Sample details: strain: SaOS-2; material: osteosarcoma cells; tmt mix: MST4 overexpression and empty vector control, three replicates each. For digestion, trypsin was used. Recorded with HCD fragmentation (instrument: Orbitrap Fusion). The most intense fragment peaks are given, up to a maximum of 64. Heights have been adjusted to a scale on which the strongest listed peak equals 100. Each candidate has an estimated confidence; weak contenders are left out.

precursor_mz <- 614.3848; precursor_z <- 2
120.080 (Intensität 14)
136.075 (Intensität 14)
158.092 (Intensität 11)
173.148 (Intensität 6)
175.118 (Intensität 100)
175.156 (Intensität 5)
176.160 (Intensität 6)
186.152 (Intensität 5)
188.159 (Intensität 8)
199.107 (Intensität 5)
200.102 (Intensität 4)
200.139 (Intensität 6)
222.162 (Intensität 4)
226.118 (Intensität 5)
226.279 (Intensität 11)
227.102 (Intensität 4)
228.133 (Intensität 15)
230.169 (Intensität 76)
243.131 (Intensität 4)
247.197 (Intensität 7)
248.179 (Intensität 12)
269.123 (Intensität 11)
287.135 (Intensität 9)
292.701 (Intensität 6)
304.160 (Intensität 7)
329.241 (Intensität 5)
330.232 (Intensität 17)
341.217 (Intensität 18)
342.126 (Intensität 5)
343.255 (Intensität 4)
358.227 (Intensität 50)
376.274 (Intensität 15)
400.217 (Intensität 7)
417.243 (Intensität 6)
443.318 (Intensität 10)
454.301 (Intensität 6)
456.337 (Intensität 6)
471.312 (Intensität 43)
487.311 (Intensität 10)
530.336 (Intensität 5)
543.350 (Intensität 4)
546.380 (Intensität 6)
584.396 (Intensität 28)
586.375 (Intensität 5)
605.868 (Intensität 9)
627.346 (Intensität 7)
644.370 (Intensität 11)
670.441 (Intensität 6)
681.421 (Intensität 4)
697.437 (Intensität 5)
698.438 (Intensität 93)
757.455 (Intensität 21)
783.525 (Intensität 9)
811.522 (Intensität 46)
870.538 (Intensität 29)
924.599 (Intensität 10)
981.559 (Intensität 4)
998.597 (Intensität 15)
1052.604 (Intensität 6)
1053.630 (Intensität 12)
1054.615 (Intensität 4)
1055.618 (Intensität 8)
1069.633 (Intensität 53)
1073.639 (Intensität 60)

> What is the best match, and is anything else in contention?
* [TMT6plex]-QILNIIER, 0.99

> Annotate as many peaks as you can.
158.092 y1-NH3; 175.118 y1; 200.139 int. LN-CO; 228.133 int. LN; 230.169 cleaved tag; 243.131 int. IE; 287.135 y2-NH3; 304.160 y2; 330.232 a1; 341.217 int. ILN; 358.227 b1; 400.217 y3-NH3; 417.243 y3; 443.318 a2; 454.301 int. ILNI; 471.312 b2; 584.396 b3; 605.868 precursor-NH3^2; 627.346 y5-NH3; 644.370 y5; 670.441 a4; 698.438 b4; 757.455 y6; 783.525 a5; 811.522 b5; 870.538 y7; 924.599 b6

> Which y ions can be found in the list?
y1, y2, y3, y5, y6 and y7.